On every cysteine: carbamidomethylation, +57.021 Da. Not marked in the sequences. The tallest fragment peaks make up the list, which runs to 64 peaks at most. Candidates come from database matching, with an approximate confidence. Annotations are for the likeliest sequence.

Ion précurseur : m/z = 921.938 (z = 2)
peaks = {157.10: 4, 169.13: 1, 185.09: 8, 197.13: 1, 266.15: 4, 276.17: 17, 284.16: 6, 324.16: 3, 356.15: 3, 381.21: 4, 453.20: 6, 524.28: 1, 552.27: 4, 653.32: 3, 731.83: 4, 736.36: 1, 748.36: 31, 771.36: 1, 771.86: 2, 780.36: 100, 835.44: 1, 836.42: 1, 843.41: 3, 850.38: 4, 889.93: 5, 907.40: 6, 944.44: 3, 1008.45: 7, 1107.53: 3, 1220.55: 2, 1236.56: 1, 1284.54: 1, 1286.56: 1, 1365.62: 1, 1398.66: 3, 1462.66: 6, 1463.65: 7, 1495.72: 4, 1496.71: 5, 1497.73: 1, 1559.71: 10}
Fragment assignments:
276.17	y2 +TR
850.38	y7
907.40	y8 +G
1008.45	y9 +T
1107.53	y10 +V
1236.56	y11 +E
1462.66	y13 +PE
731.83	y13^2+
1559.71	y14 +P
780.36	y14^2+
185.09	b2 +SP
284.16	b3 +V
381.21	b4 +P
736.36	b7 +PEE
843.41	y8-CH4SO
944.44	y9-CH4SO
1398.66	y13-CH4SO
1495.72	y14-CH4SO
748.36	y14-CH4SO^2+
771.36	y14-H2O^2+
266.15	b3-H2O
157.10	a2
889.93	parent-CH4SO^2+
169.13	internal-PV-CO
197.13	internal-PV
324.16	internal-PPE
356.15	internal-PEE
453.20	internal-PPEE
552.27	internal-PPEEV
653.32	internal-PPEEVT
771.86	y14-H2O^2+ 13C
1496.71	y14-CH4SO 13C
Rank 1: SPVPPEEVTGPSQM[Oxidation]DTR, probability 99%
Modifications: oxidation on M14
Elemental formula: C76H123N21O30S
Calculated mass: 1841.8465 Da
Matched intensity: 94%
Bond coverage: 9 of 16
Source protein: Transcription factor ETV7 (ETV7, Q9Y603)
Position in protein: 139-155

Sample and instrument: Sample organism: Homo sapiens. Acquired with HCD fragmentation.